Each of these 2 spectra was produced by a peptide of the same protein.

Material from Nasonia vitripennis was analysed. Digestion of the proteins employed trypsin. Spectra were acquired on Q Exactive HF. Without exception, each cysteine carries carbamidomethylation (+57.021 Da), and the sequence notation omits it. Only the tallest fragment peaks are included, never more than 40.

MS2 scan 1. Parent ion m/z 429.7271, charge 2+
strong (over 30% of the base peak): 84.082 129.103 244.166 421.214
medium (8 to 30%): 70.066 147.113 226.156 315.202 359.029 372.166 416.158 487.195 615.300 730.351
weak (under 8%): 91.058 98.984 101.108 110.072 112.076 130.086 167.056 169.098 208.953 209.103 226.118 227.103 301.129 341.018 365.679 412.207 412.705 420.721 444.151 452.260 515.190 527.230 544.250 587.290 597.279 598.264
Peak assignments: 147.113 = y1, 244.166 = y2, 315.202 = y3, 452.260 = y4, 730.351 = y6, 365.679 = y6++, 544.250 = b4, 129.103 = y1-H2O, 130.086 = y1-NH3, 226.156 = y2-H2O, 226.118 = b2-H2O, 227.103 = b2-NH3, 597.279 = b5-H2O, 598.264 = b5-NH3, 101.108 = a1, 420.721 = prec-H2O++, 421.214 = prec-NH3++, 169.098 = internal AP, 209.103 = internal HA, 301.129 = internal YH, 372.166 = internal YHA, 416.158 = internal DYH, 487.195 = internal DYHA, 70.066 = immonium P, 84.082 = immonium K-NH3, 110.072 = immonium H
Top hit: KDYHAPK, 0.99

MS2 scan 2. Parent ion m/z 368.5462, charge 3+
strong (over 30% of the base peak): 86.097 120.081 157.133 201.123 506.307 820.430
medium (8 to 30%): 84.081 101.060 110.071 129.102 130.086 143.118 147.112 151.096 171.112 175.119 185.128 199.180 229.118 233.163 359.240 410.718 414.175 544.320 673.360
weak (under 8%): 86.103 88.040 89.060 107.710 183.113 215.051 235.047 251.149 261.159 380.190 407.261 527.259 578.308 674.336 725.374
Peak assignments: 147.112 = y1, 407.261 = y3, 544.320 = y4, 673.360 = y5, 820.430 = y6, 410.718 = y6++, 171.112 = b2, 129.102 = y1-H2O, 130.086 = y1-NH3, 143.118 = a2, 157.133 = internal AI-CO, 185.128 = internal AI, 233.163 = internal IF-CO, 251.149 = internal HL, 261.159 = internal IF, 380.190 = internal EHL, 414.175 = internal FEH, 527.259 = internal IFEH, 84.081 = immonium K-NH3, 86.097 = immonium L/I, 110.071 = immonium H, 120.081 = immonium F
Top hit: VAIFEHLFK, 0.99

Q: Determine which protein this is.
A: Plectin/eS10 N-terminal domain-containing protein (100117021, A0A7M7LIT0).

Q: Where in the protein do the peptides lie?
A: VAIFEHLFK (9-17), KDYHAPK (25-31).

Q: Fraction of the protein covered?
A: A total of 16 of 157 residues (10%).